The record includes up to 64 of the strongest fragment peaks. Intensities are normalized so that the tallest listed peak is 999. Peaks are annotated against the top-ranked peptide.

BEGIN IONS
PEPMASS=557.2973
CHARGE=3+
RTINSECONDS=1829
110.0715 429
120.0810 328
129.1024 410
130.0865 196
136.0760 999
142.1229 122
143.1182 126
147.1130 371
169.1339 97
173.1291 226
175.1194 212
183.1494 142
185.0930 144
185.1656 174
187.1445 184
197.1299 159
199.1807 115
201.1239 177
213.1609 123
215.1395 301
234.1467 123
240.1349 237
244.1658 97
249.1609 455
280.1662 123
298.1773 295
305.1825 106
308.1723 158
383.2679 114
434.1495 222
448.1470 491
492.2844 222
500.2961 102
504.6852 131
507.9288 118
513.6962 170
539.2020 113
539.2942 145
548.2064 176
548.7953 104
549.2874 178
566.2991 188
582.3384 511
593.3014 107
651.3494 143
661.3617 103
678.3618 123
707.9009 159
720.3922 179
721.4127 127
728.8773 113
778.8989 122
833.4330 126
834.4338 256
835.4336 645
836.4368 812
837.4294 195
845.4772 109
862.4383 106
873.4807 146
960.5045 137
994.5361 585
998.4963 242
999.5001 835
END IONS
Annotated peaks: 147.11 -> y1 +K; 234.15 -> y2 +S; 305.18 -> y3 +A; 661.36 -> y7; 845.48 -> y9 +LA; 960.50 -> y10 +D; 549.29 -> y11(2+) +H; 778.90 -> y16(2+); 215.14 -> b2 +LT; 129.10 -> y1-H2O; 130.09 -> y1-NH3; 197.13 -> b2-H2O; 298.18 -> b3-H2O; 187.14 -> a2; 110.07 -> Imm-H
Suggested sequence: LTTAVSHDLADGLAASK
Confidence: 0.99
Theoretical neutral mass: 1668.8683 Da
Precursor error: +1.1 ppm
Intensity explained: 22%
Bond coverage: 9 of 16
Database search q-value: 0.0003
Protein match: CIN85 and CD2AP related, isoform J (cindr, A0A0B4KI34)
Residues: 593-609
Neutral mass: 1668.870 Da

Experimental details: The biological source of the sample is Drosophila melanogaster. The study asks how the ER protein Gore-tex/Osiris23 (Gox) drives nanopore formation in Drosophila olfactory hair cuticle through ER-phagy and endocytosis. Affinity purification mass spectrometry of tagged Gox expressed in S2 cells was used to find interacting proteins, and a PTM analysis mapped Gox ubiquitination sites. Conditions of this sample: strain: Schneider 2 (S2) cells; material: cultured cells; medium: Sf-900II serum-free medium. Protease for the digest: trypsin.